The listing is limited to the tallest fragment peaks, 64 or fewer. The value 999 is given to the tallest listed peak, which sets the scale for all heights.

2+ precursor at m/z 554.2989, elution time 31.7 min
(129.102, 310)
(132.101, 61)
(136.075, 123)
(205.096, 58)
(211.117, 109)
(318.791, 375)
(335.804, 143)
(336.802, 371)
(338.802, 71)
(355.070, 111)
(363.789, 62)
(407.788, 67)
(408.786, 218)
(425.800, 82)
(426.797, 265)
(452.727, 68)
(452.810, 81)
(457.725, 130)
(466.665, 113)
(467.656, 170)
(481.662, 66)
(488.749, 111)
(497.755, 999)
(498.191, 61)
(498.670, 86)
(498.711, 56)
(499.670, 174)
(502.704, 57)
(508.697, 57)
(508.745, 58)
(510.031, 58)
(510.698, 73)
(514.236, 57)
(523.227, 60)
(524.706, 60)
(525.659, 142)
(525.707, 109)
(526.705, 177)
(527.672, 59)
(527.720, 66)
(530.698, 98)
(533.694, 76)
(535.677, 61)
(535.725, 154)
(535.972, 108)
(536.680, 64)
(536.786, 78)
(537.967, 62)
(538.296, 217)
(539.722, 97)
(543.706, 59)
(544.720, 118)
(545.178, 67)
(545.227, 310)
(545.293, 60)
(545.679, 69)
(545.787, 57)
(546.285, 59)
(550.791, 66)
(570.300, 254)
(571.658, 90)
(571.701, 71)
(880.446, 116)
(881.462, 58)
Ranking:
1. ARLNDSYRL, probability 90%
Mods: none; Theoretical neutral mass: 1106.5833 Da; Precursor error: -0.0 ppm; Matched intensity: 15%; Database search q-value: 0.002; Protein match: Spectrin alpha chain, non-erythrocytic 1 (SPTAN1, Q13813); Position in protein: 355-363; Species: Homo sapiens; Residues the ladder does not order: A1-R2, L3-D5, S6-R8
Peak identities: {"132.101": "y1", "538.296": "y4", "880.446": "y7", "570.300": "b5", "488.749": "b8++", "211.117": "b2-NH3", "545.293": "p-H2O++", "545.787": "p-NH3++", "136.075": "imm. Y", "546.285": "p-NH3++ iso1"}

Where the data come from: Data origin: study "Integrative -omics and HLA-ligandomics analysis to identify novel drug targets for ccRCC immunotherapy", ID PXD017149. Organism: Homo sapiens. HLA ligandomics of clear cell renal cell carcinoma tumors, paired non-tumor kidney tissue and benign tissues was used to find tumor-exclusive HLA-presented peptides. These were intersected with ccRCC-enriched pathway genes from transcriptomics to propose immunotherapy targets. Sample conditions: material: tumor tissue; clinical group: clear cell renal cell carcinoma; extract: HLA class I peptides (W6/32 immunoprecipitation). No protease step here; the peptides were measured undigested. Acquisition details: instrument LTQ Orbitrap, fragmentation HCD.